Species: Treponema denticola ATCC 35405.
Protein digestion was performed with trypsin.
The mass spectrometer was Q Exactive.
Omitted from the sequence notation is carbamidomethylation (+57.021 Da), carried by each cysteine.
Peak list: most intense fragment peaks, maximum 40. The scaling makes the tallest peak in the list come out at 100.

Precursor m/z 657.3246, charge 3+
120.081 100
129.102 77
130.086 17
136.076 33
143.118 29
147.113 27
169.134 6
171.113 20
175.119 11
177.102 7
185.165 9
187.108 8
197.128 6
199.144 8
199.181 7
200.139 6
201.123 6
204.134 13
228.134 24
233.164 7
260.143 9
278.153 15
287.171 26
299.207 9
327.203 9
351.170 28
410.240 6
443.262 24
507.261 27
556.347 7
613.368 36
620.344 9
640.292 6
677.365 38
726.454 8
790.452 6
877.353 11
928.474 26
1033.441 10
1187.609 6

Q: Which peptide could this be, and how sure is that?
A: MKVENCDVGFIGLGVM[Oxidation]GK 0.99

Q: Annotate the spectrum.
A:
  147.113 y1
  204.134 y2
  351.170 y3
  507.261 y5
  620.344 y6
  677.365 y7
  790.452 y8
  260.143 b2
  877.353 b7
  1033.441 b9
  129.102 y1-H2O
  130.086 y1-NH3
  187.108 y2-NH3
  287.171 y3-CH4SO
  443.262 y5-CH4SO
  556.347 y6-CH4SO
  613.368 y7-CH4SO
  726.454 y8-CH4SO
  143.118 internal-IG-CO
  171.113 internal-IG
  228.134 internal-GLG
  327.203 internal-GLGV
  120.081 F immonium

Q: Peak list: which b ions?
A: b2, b7 and b9.

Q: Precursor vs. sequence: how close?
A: Calculation gives m/z 657.3230, hence an error of +2.5 ppm.